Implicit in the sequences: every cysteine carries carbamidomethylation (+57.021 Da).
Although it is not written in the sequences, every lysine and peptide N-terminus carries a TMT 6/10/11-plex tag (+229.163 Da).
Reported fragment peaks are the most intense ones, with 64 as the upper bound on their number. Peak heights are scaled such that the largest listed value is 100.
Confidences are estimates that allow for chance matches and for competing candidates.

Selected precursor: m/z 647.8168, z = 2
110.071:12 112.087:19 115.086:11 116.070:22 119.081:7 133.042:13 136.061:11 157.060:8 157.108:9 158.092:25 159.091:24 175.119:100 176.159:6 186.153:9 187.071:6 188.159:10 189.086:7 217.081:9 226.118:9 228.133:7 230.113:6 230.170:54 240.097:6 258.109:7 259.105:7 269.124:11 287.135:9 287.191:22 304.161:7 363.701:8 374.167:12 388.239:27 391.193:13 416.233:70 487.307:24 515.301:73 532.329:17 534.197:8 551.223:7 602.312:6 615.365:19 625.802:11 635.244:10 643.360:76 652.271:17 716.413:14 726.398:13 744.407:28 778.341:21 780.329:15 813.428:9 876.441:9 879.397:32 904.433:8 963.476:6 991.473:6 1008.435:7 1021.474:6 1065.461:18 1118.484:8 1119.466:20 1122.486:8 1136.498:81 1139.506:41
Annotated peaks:
175.119 → y1
643.360 → b4
515.301 → b3
416.233 → b2
230.170 → intact tag
879.397 → y7
744.407 → b5
388.239 → a2
158.092 → y1-17
487.307 → a3
287.191 → b1
112.087 → imm(R-17)
615.365 → a4
652.271 → y5
780.329 → y6
716.413 → a5
726.398 → b5-18
133.042 → imm(C(cam))
391.193 → y3
374.167 → y3-17
635.244 → y5-17
876.441 → a6
217.081 → int. SE
157.108 → y1-18
287.135 → y2-17
904.433 → b6
534.197 → y4-17
551.223 → y4
1008.435 → y8
189.086 → int. SE-28
304.161 → y2
228.133 → int. VQ
963.476 → a7
991.473 → b7
230.113 → int. QT
Candidate sequences: {"GEVQTCSER": "very high"}
Intensity explained: 65%
Bond coverage: 8 of 8
Protein: V-type immunoglobulin domain-containing suppressor of T-cell activation (VSIR, Q9H7M9)
Protein positions: 78-86
Taxon: Homo sapiens
Measured neutral mass: 1293.619 Da
Order not shown by the fragments: none

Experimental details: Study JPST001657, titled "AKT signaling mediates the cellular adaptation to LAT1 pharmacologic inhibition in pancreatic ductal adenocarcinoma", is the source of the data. The material is from Homo sapiens. The sample: strain: MIA PaCa-2; material: cells. Digest: trypsin. Recorded on Q Exactive.